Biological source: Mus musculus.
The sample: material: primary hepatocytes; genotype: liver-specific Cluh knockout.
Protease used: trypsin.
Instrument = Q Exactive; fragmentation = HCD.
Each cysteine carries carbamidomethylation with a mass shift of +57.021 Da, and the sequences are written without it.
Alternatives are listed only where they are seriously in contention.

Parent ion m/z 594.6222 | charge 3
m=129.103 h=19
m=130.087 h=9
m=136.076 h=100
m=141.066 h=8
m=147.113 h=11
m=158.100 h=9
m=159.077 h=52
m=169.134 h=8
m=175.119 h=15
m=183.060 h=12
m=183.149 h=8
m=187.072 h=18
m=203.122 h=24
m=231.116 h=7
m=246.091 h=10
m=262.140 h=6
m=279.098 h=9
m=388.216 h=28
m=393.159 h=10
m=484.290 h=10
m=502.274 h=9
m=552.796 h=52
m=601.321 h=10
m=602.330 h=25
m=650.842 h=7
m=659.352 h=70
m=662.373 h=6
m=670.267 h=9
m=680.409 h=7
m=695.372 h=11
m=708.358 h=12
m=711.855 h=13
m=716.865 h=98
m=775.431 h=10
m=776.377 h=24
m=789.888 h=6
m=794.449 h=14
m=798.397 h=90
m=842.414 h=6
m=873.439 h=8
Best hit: DAYDNVTLDMELARR
Assignment confidence: 99%
Molecular formula: C74H120N22O27S; Matched intensity: 70%; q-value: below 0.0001; Source protein: Proline dehydrogenase 1, mitochondrial (Prodh, Q9WU79); Location: 417-431; Taxon: Mus musculus
Peak assignments: 136.08 -> imm Y, 159.08 -> a2, 175.12 -> y1, 187.07 -> b2, 279.10 -> int YD, 388.22 -> y6²⁺, 502.27 -> y8²⁺, 552.80 -> y9²⁺, 602.33 -> y10²⁺, 650.84 -> y11-NH3²⁺, 659.35 -> y11²⁺, 708.36 -> y12-NH3²⁺, 716.87 -> y12²⁺, 775.43 -> y6, 789.89 -> y13-NH3²⁺, 798.40 -> y13²⁺